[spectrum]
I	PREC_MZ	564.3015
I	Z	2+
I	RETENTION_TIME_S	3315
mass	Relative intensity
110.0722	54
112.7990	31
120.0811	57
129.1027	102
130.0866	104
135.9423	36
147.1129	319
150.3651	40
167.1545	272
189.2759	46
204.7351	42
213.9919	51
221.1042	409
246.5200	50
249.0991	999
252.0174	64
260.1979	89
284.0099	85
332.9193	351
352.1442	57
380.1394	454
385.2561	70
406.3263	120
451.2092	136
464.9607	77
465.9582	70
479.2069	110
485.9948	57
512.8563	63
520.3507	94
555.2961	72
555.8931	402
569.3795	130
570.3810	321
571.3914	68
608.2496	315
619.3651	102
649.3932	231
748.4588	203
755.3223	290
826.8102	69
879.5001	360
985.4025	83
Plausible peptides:
#1 (-17.03)-QHMVEFLLK: 0.99
Molecular formula: C53H82N12O13S
Matched intensity: 60%
Cleavages seen: 7 of 8
Precursor neutral mass: 1126.588 Da
Order not fixed by the main ion series: Q1-H2
Peak identities: Imm-H (110.0722), Imm-F (120.0811), y1-H2O (129.1027), y1-NH3 (130.0866), y1 (147.1129), a2 (221.1042), b2 (249.0991), y2 (260.1979), a3 (352.1442), b3 (380.1394), b4 (479.2069), y4 (520.3507), prec-H2O^2+ (555.2961), b5 (608.2496), y5 (649.3932), y6 (748.4588), b6 (755.3223), y7 (879.5001)

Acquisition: The specimen is from Homo sapiens. Proteins were subjected to digestion with trypsin. Ion dissociation was performed by HCD.